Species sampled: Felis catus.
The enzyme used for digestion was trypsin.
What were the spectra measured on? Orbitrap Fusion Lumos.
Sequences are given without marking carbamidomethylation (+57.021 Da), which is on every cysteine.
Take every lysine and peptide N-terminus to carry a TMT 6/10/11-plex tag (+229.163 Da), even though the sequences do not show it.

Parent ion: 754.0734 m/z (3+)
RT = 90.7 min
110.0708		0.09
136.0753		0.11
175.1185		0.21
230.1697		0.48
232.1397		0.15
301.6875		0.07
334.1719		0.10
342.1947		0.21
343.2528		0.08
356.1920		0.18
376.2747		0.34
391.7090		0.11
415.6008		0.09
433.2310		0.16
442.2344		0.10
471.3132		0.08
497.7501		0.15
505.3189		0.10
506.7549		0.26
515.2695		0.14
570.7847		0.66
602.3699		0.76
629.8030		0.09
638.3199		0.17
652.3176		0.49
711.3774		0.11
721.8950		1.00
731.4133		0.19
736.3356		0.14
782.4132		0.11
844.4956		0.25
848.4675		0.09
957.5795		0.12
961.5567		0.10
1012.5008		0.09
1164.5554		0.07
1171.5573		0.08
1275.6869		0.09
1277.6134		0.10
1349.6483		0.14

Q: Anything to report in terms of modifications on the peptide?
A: None to report.

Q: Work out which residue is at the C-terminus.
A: Lysine (K).

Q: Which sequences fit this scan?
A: TGWHATEQYIIEPEK (prob. 99%)

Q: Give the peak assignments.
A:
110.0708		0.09 [imm. H]
136.0753		0.11 [imm. Y]
175.1185		0.21 [n/a]
230.1697		0.48 [cleaved tag]
232.1397		0.15 [n/a]
301.6875		0.07 [y3²⁺]
334.1719		0.10 [n/a]
342.1947		0.21 [n/a]
343.2528		0.08 [n/a]
356.1920		0.18 [b4²⁺]
376.2747		0.34 [y1]
391.7090		0.11 [b5²⁺]
415.6008		0.09 [n/a]
433.2310		0.16 [b6-H2O²⁺]
442.2344		0.10 [b6²⁺]
471.3132		0.08 [n/a]
497.7501		0.15 [b7-H2O²⁺]
505.3189		0.10 [y2]
506.7549		0.26 [b7²⁺]
515.2695		0.14 [n/a]
570.7847		0.66 [b8²⁺]
602.3699		0.76 [y3]
629.8030		0.09 [n/a]
638.3199		0.17 [n/a]
652.3176		0.49 [b9²⁺]
711.3774		0.11 [b4]
721.8950		1.00 [n/a]
731.4133		0.19 [y4]
736.3356		0.14 [n/a]
782.4132		0.11 [b5]
844.4956		0.25 [y5]
848.4675		0.09 [n/a]
957.5795		0.12 [y6]
961.5567		0.10 [n/a]
1012.5008		0.09 [b7]
1164.5554		0.07 [n/a]
1171.5573		0.08 [n/a]
1275.6869		0.09 [n/a]
1277.6134		0.10 [n/a]
1349.6483		0.14 [n/a]

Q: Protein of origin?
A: Dimethylglycine dehydrogenase (DMGDH, A0ABI7YBQ1), residues 152 to 166.